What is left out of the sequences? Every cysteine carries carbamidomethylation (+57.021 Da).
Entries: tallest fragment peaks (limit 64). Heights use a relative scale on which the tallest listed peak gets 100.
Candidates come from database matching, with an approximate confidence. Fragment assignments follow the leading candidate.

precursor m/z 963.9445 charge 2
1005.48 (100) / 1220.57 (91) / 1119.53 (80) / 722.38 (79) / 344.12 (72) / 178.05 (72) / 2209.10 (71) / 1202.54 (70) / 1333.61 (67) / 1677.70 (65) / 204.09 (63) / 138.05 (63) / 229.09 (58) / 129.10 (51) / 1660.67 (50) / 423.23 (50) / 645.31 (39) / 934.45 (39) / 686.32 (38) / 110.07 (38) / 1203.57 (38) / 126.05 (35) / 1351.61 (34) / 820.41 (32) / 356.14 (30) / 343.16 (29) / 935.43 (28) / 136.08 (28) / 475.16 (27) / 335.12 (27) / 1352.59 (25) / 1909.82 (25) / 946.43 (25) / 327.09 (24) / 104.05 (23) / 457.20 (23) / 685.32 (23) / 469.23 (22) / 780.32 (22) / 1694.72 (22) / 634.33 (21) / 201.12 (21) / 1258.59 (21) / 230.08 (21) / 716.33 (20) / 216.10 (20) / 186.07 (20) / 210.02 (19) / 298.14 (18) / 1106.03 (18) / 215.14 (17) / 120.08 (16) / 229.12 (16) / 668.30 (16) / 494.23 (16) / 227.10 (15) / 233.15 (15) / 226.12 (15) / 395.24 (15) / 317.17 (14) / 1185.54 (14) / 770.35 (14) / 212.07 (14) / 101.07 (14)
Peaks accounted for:
104.05: imm M
110.07: imm H
215.14: y2-18
233.15: y2
343.16: internal NDL
344.12: internal NND
395.24: a4
423.23: b4
457.20: internal NNDL
475.16: internal MNND
634.33: b6
820.41: b7
934.45: b8
1005.48: b9
1119.53: b10
1220.57: b11
1333.61: b12-18
1351.61: b12
1677.70: b15-17
1694.72: b15
Assignment: AITHPNWNANTMNNDLT (near certain)
Modifications: none
Formula: C81H123N25O28S
Matched intensity: 39%
Species: Mus musculus
Order taken from the database: A1-H4, P5-N6, N13-D15, L16-T17

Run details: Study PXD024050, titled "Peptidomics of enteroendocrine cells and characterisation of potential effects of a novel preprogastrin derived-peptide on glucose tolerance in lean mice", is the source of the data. Sample origin: Mus musculus. The peptides were measured without protease digestion. The mass spectrometer was Q Exactive.